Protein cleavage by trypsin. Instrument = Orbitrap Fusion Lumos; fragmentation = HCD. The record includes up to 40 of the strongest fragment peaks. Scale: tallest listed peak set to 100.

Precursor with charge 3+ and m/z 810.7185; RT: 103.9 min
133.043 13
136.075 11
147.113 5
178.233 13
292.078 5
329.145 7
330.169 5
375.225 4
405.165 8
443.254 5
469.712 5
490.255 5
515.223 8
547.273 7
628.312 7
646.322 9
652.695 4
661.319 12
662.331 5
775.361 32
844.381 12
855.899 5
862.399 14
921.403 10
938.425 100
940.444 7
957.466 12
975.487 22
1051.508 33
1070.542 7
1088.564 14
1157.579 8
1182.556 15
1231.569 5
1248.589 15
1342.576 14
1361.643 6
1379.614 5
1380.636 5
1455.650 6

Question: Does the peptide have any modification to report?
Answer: Yes. Modification list: carbamidomethylation on C11.

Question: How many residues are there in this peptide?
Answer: A total of 21 residues.

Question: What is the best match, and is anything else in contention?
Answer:
1. SGTTWLSEIIC(+57.02)MIYNNGDVEK (firm, 99%)

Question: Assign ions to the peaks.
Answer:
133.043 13 imm. C(cam)
136.075 11 imm. Y
147.113 5 y1
178.233 13 unknown
292.078 5 internal C(+57.02)M
329.145 7 b4-H2O
330.169 5 internal LSE
375.225 4 y3
405.165 8 internal IC(+57.02)M
443.254 5 internal LSEI
469.712 5 y8++
490.255 5 y4
515.223 8 b5-H2O
547.273 7 y5
628.312 7 b6-H2O
646.322 9 b6
652.695 4 unknown
661.319 12 y6
662.331 5 unknown
775.361 32 y7
844.381 12 b8-H2O
855.899 5 unknown
862.399 14 b8
921.403 10 y8-NH3
938.425 100 y8
940.444 7 y16-H2O++
957.466 12 b9-H2O
975.487 22 b9
1051.508 33 y9
1070.542 7 b10-H2O
1088.564 14 b10
1157.579 8 unknown
1182.556 15 y10
1231.569 5 unknown
1248.589 15 b11
1342.576 14 y11
1361.643 6 b12-H2O
1379.614 5 b12
1380.636 5 unknown
1455.650 6 y12